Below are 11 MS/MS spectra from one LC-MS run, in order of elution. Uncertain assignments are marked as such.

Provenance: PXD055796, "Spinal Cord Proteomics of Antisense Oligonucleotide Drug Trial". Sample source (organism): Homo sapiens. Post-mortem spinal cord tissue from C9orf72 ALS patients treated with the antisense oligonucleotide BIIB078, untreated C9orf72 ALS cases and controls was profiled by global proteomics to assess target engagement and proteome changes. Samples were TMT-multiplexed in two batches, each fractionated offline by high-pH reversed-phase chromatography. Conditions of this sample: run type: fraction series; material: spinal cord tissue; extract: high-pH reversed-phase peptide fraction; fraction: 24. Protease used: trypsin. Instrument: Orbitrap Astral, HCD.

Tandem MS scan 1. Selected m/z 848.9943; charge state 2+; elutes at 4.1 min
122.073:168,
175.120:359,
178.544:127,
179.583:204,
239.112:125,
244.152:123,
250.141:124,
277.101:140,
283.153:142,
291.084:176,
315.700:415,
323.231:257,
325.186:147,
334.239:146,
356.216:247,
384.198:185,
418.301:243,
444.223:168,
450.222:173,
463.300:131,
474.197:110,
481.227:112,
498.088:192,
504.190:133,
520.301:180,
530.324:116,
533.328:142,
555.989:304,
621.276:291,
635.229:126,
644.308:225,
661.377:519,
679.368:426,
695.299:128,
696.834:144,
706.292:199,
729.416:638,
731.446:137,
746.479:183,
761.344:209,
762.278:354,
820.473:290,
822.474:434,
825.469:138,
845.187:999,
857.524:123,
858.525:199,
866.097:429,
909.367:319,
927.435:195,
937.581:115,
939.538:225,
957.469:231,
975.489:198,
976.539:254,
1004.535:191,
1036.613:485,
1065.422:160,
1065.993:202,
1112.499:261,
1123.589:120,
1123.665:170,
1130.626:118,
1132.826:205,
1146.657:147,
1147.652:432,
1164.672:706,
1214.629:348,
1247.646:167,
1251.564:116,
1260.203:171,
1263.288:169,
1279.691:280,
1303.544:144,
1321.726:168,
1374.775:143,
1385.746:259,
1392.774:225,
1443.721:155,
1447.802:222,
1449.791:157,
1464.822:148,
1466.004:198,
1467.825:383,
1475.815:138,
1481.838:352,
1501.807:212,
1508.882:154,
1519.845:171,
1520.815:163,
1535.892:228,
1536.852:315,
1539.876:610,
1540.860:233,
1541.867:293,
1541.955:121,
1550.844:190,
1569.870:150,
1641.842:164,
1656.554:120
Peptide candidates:
1. [TMTpro]-IDQLQGTWK[TMTpro] 35%
Interpreted peaks:
1036.613,y6+
1164.672,y7+
1279.691,y8+
418.301,b1+
533.328,b2+
661.377,b3+
1146.657,y7-H2O+
1147.652,y7-NH3+

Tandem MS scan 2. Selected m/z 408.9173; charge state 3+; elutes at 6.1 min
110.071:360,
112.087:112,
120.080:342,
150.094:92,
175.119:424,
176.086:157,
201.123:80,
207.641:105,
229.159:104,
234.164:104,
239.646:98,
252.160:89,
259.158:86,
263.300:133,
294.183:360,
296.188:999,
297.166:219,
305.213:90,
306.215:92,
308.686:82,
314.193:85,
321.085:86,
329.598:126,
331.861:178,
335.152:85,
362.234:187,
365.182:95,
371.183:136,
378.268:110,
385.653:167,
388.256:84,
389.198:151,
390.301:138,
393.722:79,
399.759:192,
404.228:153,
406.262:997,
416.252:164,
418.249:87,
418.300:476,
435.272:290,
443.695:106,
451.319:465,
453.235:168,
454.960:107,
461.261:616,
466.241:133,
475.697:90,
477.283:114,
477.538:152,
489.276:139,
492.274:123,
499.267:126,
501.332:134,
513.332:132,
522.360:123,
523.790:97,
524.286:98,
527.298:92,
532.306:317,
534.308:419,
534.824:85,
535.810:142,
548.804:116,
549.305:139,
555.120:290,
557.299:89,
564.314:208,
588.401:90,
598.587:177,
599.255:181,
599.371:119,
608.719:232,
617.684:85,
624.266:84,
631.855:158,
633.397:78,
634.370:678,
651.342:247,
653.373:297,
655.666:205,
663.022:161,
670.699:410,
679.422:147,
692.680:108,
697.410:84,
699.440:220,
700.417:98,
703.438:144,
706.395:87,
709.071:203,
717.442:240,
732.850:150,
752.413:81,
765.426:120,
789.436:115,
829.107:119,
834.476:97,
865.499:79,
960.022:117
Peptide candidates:
1. [TMTpro]-LTDIFRR 95%
Interpreted peaks:
175.119,y1+
239.646,y3++
296.188,y4++
706.395,y5+
404.228,y6++
418.300,b1+
634.370,b3+
314.193,y2-NH3+
461.261,y3-NH3+
789.436,y6-H2O+
501.332,b2-H2O+
390.301,a1+
112.087,Imm-R-NH3
120.080,Imm-F
305.213,intact tag

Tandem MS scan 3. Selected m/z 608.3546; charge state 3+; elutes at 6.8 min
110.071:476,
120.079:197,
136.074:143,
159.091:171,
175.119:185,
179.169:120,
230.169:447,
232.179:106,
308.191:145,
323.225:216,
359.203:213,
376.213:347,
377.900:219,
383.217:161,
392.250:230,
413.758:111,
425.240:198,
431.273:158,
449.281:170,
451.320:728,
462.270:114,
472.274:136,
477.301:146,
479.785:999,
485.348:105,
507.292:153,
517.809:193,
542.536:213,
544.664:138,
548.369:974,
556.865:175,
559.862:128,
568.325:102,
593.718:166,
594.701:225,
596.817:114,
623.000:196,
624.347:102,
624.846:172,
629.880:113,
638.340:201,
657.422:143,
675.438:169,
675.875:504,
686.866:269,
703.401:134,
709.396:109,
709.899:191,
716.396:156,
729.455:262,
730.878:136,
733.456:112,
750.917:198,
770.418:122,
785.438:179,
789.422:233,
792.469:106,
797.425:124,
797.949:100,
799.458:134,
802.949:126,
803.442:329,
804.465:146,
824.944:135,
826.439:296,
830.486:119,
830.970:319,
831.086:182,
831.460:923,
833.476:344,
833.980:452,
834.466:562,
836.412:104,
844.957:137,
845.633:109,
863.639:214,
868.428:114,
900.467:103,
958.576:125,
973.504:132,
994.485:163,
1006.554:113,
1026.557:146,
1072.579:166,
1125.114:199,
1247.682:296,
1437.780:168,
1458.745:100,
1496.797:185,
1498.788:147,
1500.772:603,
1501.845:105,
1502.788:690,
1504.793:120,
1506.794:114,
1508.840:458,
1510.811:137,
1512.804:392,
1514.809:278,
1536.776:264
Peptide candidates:
1. [TMTpro]-TALRPDMWPK[TMTpro] 90%
Interpreted peaks:
451.320,y1+
548.369,y2+
709.396,y9++
477.301,b2+
958.576,b6+
479.785,b6++
638.340,b8++
686.866,b9++
729.455,b4-NH3+
413.758,b5-NH3++
1072.579,b7-NH3+
159.091,Imm-W

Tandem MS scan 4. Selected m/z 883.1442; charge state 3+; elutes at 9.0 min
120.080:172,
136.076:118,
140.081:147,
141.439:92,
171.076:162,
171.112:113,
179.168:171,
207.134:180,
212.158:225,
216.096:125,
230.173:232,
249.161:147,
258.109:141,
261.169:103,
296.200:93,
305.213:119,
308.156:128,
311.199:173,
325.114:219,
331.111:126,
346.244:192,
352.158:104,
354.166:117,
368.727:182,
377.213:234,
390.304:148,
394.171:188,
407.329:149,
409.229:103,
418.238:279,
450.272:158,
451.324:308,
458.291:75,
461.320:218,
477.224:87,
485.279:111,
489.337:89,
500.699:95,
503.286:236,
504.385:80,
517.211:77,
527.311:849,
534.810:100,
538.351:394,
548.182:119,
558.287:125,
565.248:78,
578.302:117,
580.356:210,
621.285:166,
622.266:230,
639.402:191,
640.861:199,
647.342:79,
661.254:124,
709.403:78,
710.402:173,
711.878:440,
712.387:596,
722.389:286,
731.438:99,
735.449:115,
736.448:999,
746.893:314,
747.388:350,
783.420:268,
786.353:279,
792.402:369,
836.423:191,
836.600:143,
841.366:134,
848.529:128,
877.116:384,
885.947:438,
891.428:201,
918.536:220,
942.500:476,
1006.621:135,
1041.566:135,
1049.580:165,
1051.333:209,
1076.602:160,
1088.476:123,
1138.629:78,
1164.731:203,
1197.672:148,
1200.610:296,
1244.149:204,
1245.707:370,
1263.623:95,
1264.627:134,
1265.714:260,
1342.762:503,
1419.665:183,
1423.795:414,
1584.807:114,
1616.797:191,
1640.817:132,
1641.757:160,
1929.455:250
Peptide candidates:
1. [TMTpro]-RYPNVFGIGDC[Carbamidomethyl]TNLPTSK[TMTpro] 99%
Interpreted peaks:
451.324,y1+
538.351,y2+
639.402,y3+
736.448,y4+
368.727,y4++
461.320,b1+
418.238,b4++
1138.629,b7+
712.387,b10++
792.402,b11++
261.169,y2-NH3++
311.199,y3-H2O++
746.893,y11-NH3++
409.229,b4-H2O++
891.428,b13-NH3++
120.080,Imm-F
136.076,Imm-Y
305.213,intact tag

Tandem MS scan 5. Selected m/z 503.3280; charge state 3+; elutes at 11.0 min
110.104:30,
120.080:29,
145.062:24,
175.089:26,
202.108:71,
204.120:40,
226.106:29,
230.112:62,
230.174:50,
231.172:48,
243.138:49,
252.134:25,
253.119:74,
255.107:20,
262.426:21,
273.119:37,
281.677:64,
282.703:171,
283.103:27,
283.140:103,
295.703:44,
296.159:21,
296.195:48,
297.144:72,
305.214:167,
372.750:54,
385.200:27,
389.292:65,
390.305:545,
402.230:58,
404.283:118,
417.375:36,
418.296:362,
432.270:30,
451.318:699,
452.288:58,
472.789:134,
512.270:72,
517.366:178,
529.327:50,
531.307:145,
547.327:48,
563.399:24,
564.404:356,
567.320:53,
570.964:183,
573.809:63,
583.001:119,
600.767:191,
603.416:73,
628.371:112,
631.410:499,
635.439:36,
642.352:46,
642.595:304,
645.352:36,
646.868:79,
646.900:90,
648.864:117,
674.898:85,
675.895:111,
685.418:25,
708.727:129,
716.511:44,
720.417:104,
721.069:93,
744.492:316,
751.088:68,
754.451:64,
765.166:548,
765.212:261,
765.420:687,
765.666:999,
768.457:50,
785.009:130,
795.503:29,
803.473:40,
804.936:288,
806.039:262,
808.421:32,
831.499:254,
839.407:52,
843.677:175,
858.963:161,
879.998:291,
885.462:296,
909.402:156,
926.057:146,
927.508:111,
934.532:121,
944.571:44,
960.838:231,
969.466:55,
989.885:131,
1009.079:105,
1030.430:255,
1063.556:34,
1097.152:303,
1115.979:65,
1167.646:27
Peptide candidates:
1. [TMTpro]-VLNLEALK[TMTpro] 99%
Interpreted peaks:
451.318,y1+
564.404,y2+
282.703,y2++
635.439,y3+
404.283,b1+
517.366,b2+
631.410,b3+
744.492,b4+
944.571,b6+
603.416,a3+
305.214,intact tag

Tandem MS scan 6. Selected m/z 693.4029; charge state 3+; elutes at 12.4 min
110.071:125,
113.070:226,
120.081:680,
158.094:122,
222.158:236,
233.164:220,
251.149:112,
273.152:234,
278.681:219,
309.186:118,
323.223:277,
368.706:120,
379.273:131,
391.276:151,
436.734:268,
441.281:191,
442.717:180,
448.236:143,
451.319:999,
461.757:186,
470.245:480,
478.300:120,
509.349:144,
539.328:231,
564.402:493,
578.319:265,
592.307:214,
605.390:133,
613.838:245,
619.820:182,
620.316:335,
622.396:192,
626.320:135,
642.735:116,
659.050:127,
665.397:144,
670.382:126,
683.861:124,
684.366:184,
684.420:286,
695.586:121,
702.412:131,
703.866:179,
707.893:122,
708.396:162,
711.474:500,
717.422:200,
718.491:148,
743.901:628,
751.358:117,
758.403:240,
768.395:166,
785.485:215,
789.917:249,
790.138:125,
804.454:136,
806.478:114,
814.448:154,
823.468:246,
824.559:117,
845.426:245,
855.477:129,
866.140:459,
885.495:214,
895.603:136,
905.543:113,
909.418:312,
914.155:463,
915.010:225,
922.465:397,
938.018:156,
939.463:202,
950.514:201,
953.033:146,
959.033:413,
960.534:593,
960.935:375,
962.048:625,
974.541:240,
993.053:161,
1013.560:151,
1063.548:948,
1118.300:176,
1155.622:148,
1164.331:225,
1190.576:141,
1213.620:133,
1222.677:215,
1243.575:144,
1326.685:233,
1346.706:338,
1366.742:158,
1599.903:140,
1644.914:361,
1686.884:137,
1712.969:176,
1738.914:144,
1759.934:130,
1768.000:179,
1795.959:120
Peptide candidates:
1. [TMTpro]-YGREEMLALFLK[TMTpro] 99%
Interpreted peaks:
451.319,y1+
564.402,y2+
711.474,y3+
824.559,y4+
895.603,y5+
470.245,b5++
592.307,b7++
684.366,b9++
814.448,b11++
922.465,b5-NH3+
120.081,Imm-F

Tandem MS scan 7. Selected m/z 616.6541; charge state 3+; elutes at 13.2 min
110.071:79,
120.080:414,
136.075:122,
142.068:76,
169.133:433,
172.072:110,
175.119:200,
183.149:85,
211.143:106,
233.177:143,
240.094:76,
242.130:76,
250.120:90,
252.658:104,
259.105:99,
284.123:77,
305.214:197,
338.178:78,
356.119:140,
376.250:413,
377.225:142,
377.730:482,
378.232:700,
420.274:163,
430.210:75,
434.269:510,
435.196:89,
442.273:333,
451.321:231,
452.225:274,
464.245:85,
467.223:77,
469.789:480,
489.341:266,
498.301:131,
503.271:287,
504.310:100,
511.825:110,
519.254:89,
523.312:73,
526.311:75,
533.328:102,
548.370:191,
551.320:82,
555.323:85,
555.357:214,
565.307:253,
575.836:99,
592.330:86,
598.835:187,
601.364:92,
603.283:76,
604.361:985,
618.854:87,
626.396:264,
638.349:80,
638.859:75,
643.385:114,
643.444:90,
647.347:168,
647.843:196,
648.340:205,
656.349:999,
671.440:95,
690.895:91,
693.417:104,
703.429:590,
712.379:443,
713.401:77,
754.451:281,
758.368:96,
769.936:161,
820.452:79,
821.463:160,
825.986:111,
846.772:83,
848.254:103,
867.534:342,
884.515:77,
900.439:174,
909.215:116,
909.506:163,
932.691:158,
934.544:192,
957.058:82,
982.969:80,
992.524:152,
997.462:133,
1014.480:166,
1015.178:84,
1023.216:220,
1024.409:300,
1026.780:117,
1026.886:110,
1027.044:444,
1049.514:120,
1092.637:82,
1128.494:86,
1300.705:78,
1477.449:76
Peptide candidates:
1. [TMTpro]-AIDVMNGMFLNYR 99%
Interpreted peaks:
175.119,y1+
338.178,y2+
452.225,y3+
565.307,y4+
712.379,y5+
900.439,y7+
1014.480,y8+
376.250,b1+
604.361,b3+
703.429,b4+
435.196,y3-NH3+
997.462,y8-NH3+
1128.494,y9-NH3+
120.080,Imm-F
136.075,Imm-Y
305.214,intact tag

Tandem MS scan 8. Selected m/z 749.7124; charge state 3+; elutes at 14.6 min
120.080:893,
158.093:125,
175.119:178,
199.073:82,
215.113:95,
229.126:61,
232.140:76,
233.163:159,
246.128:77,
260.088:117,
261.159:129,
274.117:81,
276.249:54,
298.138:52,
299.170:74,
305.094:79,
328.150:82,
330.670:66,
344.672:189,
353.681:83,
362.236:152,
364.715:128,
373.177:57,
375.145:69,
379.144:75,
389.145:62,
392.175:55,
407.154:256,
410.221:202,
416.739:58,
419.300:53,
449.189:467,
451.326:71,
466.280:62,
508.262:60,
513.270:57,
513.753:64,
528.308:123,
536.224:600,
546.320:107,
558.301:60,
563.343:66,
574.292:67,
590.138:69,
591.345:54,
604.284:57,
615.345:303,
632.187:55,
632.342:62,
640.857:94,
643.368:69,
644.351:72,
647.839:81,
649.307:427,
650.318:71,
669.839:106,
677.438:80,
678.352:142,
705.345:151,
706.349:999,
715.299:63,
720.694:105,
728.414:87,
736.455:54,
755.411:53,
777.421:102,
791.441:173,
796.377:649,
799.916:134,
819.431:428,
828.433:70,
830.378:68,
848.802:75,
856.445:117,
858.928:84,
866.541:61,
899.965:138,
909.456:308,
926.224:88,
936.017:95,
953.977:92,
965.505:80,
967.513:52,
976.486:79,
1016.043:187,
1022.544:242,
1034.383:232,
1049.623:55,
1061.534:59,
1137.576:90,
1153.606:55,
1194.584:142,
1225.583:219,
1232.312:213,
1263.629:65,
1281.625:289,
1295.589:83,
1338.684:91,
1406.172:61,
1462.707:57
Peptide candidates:
1. [TMTpro]-GPSC[Carbamidomethyl]LFSGDLLFLSGC[Carbamidomethyl]GR 99%
Interpreted peaks:
175.119,y1+
232.140,y2+
392.175,y3+
449.189,y4+
536.224,y5+
649.307,y6+
796.377,y7+
909.456,y8+
1022.544,y9+
1137.576,y10+
1194.584,y11+
1281.625,y12+
362.236,b1+
546.320,b3+
706.349,b4+
819.431,b5+
1225.583,b9+
158.093,y1-NH3+
215.113,y2-NH3+
375.145,y3-NH3+
528.308,b3-H2O+
678.352,a4+
791.441,a5+
233.163,internal-LF-CO
260.088,internal-SGD
261.159,internal-LF
407.154,internal-FSGD
120.080,Imm-F

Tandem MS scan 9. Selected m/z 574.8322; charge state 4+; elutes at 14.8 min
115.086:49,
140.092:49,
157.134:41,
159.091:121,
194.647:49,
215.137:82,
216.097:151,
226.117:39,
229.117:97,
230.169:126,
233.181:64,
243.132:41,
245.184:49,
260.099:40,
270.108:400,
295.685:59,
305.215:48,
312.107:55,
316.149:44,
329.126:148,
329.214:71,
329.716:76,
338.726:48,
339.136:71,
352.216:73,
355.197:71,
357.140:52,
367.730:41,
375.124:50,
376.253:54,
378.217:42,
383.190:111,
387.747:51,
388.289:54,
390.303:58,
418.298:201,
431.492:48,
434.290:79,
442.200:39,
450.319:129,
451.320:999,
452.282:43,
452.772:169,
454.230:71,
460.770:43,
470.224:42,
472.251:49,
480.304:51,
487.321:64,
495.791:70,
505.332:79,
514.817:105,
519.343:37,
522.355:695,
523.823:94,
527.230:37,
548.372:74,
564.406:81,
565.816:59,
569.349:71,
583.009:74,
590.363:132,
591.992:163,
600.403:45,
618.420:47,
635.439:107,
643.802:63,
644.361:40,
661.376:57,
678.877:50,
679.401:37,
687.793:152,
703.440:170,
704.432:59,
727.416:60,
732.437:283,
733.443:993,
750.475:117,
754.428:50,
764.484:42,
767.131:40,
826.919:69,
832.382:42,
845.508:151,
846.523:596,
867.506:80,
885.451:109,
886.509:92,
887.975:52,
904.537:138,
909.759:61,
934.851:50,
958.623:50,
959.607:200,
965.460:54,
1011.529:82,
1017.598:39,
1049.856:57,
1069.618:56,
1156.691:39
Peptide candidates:
1. [TMTpro]-LSLDLLSQMSPGDLAK[TMTpro] 99%
Interpreted peaks:
451.320,y1+
522.355,y2+
635.439,y3+
750.475,y4+
904.537,y6+
452.772,y6++
418.298,b1+
505.332,b2+
618.420,b3+
733.443,b4+
846.523,b5+
959.607,b6+
434.290,y1-NH3+
887.975,y14-NH3++
487.321,b2-H2O+
600.403,b3-H2O+
1156.691,b8-H2O+
390.303,a1+
216.097,internal-SQ
229.117,internal-LD
270.108,internal-PGD
316.149,internal-SLD
357.140,internal-SPGD
383.190,internal-PGDL
454.230,internal-PGDLA
305.215,intact tag

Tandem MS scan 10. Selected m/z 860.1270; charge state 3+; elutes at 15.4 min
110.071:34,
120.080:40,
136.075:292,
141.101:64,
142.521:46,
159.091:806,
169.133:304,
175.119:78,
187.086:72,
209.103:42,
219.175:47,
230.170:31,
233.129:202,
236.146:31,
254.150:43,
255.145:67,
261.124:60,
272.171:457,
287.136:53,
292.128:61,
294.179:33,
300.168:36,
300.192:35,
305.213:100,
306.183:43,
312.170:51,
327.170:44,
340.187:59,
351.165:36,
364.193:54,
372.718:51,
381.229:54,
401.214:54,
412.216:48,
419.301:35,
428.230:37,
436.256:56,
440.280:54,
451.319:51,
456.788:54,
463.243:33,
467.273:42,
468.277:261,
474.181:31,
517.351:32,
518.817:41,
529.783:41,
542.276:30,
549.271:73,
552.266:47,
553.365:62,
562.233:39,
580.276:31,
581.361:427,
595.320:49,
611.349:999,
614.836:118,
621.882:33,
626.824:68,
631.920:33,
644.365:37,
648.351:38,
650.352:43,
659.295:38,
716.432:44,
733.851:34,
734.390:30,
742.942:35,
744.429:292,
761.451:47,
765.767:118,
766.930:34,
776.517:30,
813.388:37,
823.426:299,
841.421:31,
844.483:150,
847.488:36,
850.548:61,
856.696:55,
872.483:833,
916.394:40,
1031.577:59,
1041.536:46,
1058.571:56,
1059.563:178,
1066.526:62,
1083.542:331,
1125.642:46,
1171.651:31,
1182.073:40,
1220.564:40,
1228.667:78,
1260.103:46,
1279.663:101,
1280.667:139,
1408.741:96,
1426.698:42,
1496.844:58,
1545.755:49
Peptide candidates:
1. [TMTpro]-YLYQWLGAPVPYPDPLEPR 99%
Interpreted peaks:
175.119,y1+
272.171,y2+
401.214,y3+
611.349,y5+
823.426,y7+
412.216,y7++
1083.542,y9+
542.276,y9++
1279.663,y11+
468.277,b1+
581.361,b2+
744.429,b3+
872.483,b4+
1058.571,b5+
1171.651,b6+
1228.667,b7+
255.145,y2-NH3+
1066.526,y9-NH3+
1041.536,b5-NH3+
440.280,a1+
553.365,a2+
716.432,a3+
844.483,a4+
233.129,internal-PY-CO
261.124,internal-PY
292.128,internal-YQ
294.179,internal-PVP
300.168,internal-WL
340.187,internal-PLE
428.230,internal-QWL
552.266,internal-PDPLE
136.075,Imm-Y
159.091,Imm-W
305.213,intact tag
1280.667,y11+ M+1

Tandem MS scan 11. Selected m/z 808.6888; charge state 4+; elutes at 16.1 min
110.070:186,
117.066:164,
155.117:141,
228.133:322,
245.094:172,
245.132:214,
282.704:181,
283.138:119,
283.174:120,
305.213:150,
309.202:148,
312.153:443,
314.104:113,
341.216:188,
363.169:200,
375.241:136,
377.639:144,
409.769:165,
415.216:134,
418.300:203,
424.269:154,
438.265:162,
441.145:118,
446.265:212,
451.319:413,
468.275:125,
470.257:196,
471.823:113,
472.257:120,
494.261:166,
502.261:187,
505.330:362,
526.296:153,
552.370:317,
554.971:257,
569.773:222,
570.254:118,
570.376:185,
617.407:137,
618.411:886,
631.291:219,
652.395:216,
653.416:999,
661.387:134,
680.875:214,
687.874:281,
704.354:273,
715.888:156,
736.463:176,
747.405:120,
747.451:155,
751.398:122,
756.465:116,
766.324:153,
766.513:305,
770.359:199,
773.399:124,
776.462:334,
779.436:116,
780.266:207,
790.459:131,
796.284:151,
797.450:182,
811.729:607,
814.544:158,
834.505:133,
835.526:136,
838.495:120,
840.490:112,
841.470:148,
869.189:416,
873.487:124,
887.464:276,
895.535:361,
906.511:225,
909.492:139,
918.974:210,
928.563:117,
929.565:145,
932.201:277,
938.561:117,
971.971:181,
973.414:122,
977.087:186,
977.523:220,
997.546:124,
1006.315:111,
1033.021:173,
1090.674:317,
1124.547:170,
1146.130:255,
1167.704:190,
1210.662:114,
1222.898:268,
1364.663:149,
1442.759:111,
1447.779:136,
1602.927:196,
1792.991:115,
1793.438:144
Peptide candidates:
1. [TMTpro]-ISIPVDISDSDMM[Oxidation]LNIINSSITTK[TMTpro] 45%
2. [TMTpro]-ISIPVDISDSDM[Oxidation]MLNIINSSITTK[TMTpro] 45%
Interpreted peaks, taking the likeliest candidate:
451.319,y1+
552.370,y2+
653.416,y3+
766.513,y4+
1167.704,y8+
418.300,b1+
505.330,b2+
618.411,b3+
814.544,b5+
929.565,b6+
375.241,y4-NH3++
835.526,y5-H2O+
305.213,intact tag